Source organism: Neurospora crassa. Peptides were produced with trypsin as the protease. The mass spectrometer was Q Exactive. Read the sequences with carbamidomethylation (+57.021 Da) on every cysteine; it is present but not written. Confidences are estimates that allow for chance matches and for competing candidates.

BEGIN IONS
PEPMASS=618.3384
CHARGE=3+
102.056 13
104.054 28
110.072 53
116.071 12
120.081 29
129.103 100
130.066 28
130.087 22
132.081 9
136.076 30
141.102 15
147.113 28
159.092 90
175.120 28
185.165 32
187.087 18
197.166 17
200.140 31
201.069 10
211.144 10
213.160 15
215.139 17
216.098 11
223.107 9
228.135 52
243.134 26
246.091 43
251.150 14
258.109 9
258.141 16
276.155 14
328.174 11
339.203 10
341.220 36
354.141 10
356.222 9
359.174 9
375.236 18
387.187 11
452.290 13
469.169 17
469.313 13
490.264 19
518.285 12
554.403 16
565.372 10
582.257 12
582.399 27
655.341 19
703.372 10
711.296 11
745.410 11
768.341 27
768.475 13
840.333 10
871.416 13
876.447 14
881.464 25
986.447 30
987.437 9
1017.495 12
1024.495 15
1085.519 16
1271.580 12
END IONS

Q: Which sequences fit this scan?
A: KLNLIWVDSEHLEEK
Confidence: fairly confident

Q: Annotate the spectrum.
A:
102.056: immonium E
110.072: immonium H
129.103: y1-H2O
130.066: y2-NH3^2
130.087: y1-NH3
147.113: y1
159.092: immonium W
258.141: y2-H2O
276.155: y2
328.174: y5^2
339.203: b3-NH3
341.220: internal-LNL
354.141: internal-SEH
387.187: y3-H2O
452.290: b4-NH3
469.169: internal-DSEH
469.313: b4
518.285: y4
554.403: a5
565.372: b5-NH3
582.399: b5
655.341: y5
768.475: b6
871.416: y7
986.447: y8
1085.519: y9
1271.580: y10

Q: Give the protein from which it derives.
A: CTP synthase (pyr-7, Q7RZV2), residues 334 to 348.

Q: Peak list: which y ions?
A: y1, y2, y4, y5, y7, y8, y9 and y10.

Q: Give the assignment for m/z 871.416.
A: The ion observed at m/z 871.416 is y7. It represents the last 7 residues (SEHLEEK), charge 1+.